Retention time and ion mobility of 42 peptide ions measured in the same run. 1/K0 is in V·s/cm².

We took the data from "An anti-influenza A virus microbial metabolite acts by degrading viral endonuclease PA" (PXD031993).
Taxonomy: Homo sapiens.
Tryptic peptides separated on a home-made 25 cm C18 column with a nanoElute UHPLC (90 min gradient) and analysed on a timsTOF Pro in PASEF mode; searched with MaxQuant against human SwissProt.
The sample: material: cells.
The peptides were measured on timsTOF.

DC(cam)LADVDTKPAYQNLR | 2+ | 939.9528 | 34.7 min | 1.136
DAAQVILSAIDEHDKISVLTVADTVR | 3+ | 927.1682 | 83.3 min | 1.056
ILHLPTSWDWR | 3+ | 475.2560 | 64.2 min | 0.792
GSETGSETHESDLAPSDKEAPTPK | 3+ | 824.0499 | 12.7 min | 0.996
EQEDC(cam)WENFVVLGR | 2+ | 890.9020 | 70.4 min | 1.099
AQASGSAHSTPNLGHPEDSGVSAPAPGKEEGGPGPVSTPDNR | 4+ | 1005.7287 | 24.2 min | 1.173
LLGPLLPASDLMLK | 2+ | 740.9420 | 81.6 min | 1.027
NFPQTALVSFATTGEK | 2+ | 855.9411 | 63.5 min | 1.086
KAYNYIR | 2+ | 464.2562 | 9.6 min | 0.840
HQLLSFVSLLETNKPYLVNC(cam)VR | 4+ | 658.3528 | 78.1 min | 0.930
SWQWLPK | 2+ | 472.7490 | 53.4 min | 0.802
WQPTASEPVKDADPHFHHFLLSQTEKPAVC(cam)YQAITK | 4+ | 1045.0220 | 47.3 min | 1.112
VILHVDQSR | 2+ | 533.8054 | 15.2 min | 0.897
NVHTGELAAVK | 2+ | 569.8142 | 12.5 min | 0.916
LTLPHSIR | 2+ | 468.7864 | 27.0 min | 0.864
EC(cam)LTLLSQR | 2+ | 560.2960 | 37.8 min | 0.910
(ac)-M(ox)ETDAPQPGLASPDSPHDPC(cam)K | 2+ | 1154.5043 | 28.1 min | 1.244
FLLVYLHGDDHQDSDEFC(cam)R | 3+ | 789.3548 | 53.6 min | 0.957
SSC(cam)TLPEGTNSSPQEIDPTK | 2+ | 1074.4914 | 29.7 min | 1.178
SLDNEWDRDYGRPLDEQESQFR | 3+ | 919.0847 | 43.9 min | 0.995
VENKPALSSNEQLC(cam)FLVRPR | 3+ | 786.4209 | 45.7 min | 1.012
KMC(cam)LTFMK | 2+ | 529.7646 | 34.4 min | 0.867
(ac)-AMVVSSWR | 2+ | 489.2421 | 62.5 min | 0.845
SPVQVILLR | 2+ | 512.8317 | 54.1 min | 0.863
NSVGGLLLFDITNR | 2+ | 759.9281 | 79.8 min | 1.037
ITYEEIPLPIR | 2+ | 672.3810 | 66.1 min | 0.965
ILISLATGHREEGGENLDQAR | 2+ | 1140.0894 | 34.9 min | 1.319
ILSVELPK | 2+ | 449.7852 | 45.5 min | 0.811
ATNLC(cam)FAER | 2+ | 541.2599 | 25.8 min | 0.876
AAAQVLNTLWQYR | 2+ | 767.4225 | 67.7 min | 1.039
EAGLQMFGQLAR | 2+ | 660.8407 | 58.8 min | 0.957
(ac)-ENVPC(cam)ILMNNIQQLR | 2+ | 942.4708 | 75.5 min | 1.199
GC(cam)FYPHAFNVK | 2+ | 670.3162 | 34.7 min | 0.989
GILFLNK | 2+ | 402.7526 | 49.7 min | 0.765
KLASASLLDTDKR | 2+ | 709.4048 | 18.6 min | 1.022
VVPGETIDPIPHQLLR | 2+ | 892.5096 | 55.2 min | 1.181
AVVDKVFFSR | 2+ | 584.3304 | 37.8 min | 0.933
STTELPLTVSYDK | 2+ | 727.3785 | 46.3 min | 0.997
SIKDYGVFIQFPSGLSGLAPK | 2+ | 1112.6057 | 79.0 min | 1.261
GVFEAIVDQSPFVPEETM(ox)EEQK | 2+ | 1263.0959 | 75.1 min | 1.321
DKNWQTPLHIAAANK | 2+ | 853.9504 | 32.7 min | 1.092
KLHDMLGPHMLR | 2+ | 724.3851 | 24.4 min | 1.038